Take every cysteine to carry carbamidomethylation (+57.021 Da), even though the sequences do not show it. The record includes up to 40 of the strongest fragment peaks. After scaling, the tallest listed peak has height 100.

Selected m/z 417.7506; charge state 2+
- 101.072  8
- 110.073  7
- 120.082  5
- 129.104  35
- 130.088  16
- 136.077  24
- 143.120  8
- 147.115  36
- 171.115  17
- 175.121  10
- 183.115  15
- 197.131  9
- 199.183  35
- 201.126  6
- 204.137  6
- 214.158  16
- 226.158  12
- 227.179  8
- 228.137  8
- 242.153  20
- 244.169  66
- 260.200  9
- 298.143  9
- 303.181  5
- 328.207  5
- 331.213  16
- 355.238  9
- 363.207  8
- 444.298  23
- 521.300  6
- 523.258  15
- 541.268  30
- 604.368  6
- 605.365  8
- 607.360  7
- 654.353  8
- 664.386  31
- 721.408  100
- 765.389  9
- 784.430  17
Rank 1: IGGYIVGR
Confidence: 0.99
Next best: n/a
Modifications: none; Formula: C38H63N11O10; Error: +12.8 ppm
Assigned peaks:
175.12,y1
331.21,y3
444.30,y4
607.36,y5
664.39,y6
721.41,y7
171.12,b2
228.14,b3
143.12,a2
136.08,imm(Y)

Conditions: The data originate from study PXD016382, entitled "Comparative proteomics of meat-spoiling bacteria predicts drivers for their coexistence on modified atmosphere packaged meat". The protein sample was treated with trypsin for digestion. The peptide ions were fragmented by HCD; the mass spectrometer was Q Exactive HF-X.